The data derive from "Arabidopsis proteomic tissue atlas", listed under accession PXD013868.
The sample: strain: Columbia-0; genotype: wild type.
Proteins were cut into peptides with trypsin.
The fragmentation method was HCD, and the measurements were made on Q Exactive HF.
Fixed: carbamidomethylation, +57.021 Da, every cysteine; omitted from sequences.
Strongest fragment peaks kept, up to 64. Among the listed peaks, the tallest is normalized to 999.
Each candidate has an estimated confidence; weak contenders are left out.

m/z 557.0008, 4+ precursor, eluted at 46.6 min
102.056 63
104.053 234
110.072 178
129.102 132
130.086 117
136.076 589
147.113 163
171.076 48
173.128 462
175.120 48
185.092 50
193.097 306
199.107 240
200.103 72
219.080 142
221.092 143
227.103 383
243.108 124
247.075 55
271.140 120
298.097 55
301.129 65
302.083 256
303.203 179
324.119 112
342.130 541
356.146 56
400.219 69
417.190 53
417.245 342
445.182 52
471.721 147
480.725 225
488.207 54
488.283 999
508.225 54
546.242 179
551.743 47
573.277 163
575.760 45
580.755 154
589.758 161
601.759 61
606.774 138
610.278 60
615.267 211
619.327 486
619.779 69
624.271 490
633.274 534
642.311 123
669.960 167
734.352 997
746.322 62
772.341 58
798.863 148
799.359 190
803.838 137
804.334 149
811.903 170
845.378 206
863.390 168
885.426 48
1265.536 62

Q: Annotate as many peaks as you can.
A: 102.06: imm. E; 104.05: imm. M; 110.07: imm. H; 129.10: y1-H2O; 130.09: y1-NH3; 136.08: imm. Y; 147.11: y1; 185.09: int(SP); 193.10: a2; 199.11: int(PE-CO); 219.08: int(DM-CO); 221.09: b2; 227.10: int(PE); 243.11: int(ANG); 247.08: int(DM); 271.14: int(NGV); 303.20: y3; 324.12: int(PED-H2O); 342.13: int(PED); 356.15: int(PEE); 400.22: y4-NH3; 417.19: a4; 417.25: y4; 445.18: b4; 471.72: y9-H2O++; 480.73: y9++; 488.28: y5; 546.24: b9++; 573.28: b5; 580.76: b10-H2O++; 589.76: b10++; 619.33: y6; 624.27: b11-H2O++; 633.27: b11++; 734.35: y7; 746.32: b13++; 803.84: b14++; 804.33: b14++ isotope; 845.38: y8-H2O; 863.39: y8; 1265.54: b11

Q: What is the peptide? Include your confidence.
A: GYSHKPEEYSSPEDMANGVK
Confidence: confident

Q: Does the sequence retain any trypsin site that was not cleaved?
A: Zero missed sites.

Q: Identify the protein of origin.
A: Ureidoglycolate hydrolase (UAH, Q8VXY9), residues 445 to 464 (other genes whose proteins hold it: 3).

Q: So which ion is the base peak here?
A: m/z 488.283 = y5; the last 5 residues (ANGVK), charge 1+.